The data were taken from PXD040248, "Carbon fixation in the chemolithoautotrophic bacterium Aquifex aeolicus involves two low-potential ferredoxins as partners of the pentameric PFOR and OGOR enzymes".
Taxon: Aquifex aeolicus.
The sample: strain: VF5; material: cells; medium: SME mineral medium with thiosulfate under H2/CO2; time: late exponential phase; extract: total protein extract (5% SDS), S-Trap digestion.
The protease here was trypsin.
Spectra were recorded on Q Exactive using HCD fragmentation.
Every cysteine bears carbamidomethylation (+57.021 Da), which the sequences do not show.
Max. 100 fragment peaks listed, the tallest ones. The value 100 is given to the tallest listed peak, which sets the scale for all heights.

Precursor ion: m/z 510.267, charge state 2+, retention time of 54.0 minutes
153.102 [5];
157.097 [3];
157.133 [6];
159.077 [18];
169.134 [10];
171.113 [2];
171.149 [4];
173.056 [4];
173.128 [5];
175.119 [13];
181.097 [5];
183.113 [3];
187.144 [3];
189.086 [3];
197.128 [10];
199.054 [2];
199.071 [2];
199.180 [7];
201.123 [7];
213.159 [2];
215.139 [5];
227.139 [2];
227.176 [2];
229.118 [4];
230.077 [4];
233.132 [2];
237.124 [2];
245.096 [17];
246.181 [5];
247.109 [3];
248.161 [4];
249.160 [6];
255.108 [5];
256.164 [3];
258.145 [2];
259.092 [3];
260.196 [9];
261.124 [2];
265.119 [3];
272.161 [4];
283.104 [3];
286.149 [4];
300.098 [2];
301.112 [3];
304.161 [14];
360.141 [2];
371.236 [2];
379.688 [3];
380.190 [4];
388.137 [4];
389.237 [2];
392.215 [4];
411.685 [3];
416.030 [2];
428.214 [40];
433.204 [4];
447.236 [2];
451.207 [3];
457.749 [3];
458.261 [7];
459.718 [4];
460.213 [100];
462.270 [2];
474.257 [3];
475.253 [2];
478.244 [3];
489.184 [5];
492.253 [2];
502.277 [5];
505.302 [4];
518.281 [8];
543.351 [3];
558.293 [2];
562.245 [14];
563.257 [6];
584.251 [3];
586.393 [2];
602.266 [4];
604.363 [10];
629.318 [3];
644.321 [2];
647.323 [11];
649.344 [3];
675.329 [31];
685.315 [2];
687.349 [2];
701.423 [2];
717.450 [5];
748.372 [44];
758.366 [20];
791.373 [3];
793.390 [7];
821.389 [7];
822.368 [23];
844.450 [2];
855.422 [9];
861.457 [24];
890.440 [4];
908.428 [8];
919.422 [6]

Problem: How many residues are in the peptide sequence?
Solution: The peptide is 9 residues long.

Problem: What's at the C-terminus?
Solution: Residue: lysine (K).

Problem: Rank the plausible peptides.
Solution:
1. SALTEEELK (99%)

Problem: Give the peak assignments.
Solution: 159.077 b2+; 260.196 y2+; 272.161 b3+; 389.237 y3+; 457.749 y8-H2O++; 518.281 y4+; 629.318 y5-H2O+; 647.323 y5+; 748.372 y6+; 861.457 y7+

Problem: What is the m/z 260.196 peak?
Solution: m/z 260.196 is labelled y2+, which refers to the last 2 residues (LK), charge 1+.

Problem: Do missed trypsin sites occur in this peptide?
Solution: Zero missed sites.

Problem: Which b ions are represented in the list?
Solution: b2 and b3.

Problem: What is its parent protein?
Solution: Alanine--tRNA ligase (alaS, O67323), residues 597 to 605.